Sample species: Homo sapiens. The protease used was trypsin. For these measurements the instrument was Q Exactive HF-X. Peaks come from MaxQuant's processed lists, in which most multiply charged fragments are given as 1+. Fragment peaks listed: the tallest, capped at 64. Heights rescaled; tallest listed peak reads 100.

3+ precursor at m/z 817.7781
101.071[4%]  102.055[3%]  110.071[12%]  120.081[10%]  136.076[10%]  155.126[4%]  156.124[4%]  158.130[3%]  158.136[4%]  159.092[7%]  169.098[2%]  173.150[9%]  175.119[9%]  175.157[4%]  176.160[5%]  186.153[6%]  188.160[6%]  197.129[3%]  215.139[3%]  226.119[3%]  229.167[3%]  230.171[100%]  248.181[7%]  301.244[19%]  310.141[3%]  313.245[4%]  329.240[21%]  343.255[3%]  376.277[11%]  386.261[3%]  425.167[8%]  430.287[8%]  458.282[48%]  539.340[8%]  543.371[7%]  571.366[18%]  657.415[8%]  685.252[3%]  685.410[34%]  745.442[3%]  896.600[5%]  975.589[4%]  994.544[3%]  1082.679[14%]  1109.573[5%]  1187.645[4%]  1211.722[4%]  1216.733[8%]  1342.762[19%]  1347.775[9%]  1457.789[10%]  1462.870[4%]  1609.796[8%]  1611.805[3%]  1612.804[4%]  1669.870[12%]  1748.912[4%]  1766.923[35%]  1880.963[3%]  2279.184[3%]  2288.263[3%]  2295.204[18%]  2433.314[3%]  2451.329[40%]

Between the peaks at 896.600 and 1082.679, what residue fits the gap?
Measured gap 186.079 versus residue mass 186.079: a match to tryptophan (W).

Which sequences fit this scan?
* [TMT6plex]-VEINPPDDMEWK[TMT6plex]K[TMT6plex]Y (firm, 99%)

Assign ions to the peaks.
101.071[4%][unknown]  102.055[3%][E immonium]  110.071[12%][unknown]  120.081[10%][unknown]  136.076[10%][Y immonium]  155.126[4%][unknown]  156.124[4%][unknown]  158.130[3%][unknown]  158.136[4%][unknown]  159.092[7%][W immonium]  169.098[2%][unknown]  173.150[9%][unknown]  175.119[9%][unknown]  175.157[4%][unknown]  176.160[5%][unknown]  186.153[6%][unknown]  188.160[6%][unknown]  197.129[3%][unknown]  215.139[3%][unknown]  226.119[3%][unknown]  229.167[3%][unknown]  230.171[100%][whole tag]  248.181[7%][unknown]  301.244[19%][a1]  310.141[3%][int PPD]  313.245[4%][unknown]  329.240[21%][b1]  343.255[3%][unknown]  376.277[11%][unknown]  386.261[3%][unknown]  425.167[8%][int PPDD]  430.287[8%][a2]  458.282[48%][b2]  539.340[8%][y2]  543.371[7%][a3]  571.366[18%][b3]  657.415[8%][a4]  685.252[3%][int PPDDME]  685.410[34%][b4]  745.442[3%][unknown]  896.600[5%][y3]  975.589[4%][unknown]  994.544[3%][b7]  1082.679[14%][y4]  1109.573[5%][b8]  1187.645[4%][unknown]  1211.722[4%][y5]  1216.733[8%][unknown]  1342.762[19%][y6]  1347.775[9%][unknown]  1457.789[10%][y7]  1462.870[4%][unknown]  1609.796[8%][unknown]  1611.805[3%][unknown]  1612.804[4%][unknown]  1669.870[12%][y9]  1748.912[4%][y10-H2O]  1766.923[35%][y10]  1880.963[3%][y11]  2279.184[3%][unknown]  2288.263[3%][unknown]  2295.204[18%][unknown]  2433.314[3%][unknown]  2451.329[40%][parent]

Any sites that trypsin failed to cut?
missed=2; after K12 and K13.

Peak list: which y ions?
y2, y3, y4, y5, y6, y7, y9, y10 and y11.